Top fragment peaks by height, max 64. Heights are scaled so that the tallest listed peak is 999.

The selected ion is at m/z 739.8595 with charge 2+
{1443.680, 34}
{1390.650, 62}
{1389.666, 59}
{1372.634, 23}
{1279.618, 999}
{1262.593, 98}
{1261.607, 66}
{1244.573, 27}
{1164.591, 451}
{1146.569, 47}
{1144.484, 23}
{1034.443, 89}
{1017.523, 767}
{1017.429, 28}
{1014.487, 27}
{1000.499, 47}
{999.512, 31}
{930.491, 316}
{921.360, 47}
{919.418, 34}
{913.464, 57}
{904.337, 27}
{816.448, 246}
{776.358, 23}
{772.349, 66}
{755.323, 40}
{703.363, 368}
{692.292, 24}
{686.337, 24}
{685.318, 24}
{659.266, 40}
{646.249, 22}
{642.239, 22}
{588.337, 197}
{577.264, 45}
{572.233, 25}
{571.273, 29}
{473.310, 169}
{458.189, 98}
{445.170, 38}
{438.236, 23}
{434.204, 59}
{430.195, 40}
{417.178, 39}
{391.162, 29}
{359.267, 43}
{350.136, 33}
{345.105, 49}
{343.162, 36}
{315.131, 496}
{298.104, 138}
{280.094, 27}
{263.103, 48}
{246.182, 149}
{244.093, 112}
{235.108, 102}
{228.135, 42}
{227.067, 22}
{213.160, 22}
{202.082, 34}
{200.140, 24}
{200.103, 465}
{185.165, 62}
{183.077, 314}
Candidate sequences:
  AQDFSNLDDNIVK - 0.99
Modifications: none; Formula: C63H99N17O24; Theoretical neutral mass: 1477.7049 Da; Explained intensity: 88%; Backbone bonds with an ion: 10 of 12; Protein match: Nucleoporin NIC96 (NIC96, P34077); Location: 757-769; Neutral mass: 1477.704 Da
Peak annotations: {"183.08": "b2-17", "185.17": "internal IV-28", "200.10": "b2", "200.14": "internal NL-28", "202.08": "internal SN", "213.16": "internal IV", "228.14": "internal NL", "235.11": "internal FS", "244.09": "internal QD", "246.18": "y2", "263.10": "internal DF", "298.10": "b3-17", "315.13": "b3", "343.16": "internal NLD", "345.11": "internal DDN", "350.14": "internal DFS", "359.27": "y3", "391.16": "internal QDF", "430.20": "internal SNLD", "445.17": "b4-17", "458.19": "internal NLDD", "473.31": "y4", "588.34": "y5", "646.25": "b6-17", "686.34": "y6-17", "703.36": "y6", "776.36": "b7", "816.45": "y7", "913.46": "y8-17", "930.49": "y8", "999.51": "y9-18", "1000.50": "y9-17", "1017.52": "y9", "1164.59": "y10", "1261.61": "y11-18", "1262.59": "y11-17", "1279.62": "y11", "1389.67": "y12-18", "1390.65": "y12-17"}

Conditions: The sample was sourced from Saccharomyces cerevisiae. The sample: material: affinity pull-down eluate. Digestion was done with trypsin. Acquisition was done on Orbitrap Fusion Lumos. These are deconvoluted peaks, so an ion of higher charge, the precursor included, can appear at its 1+ m/z.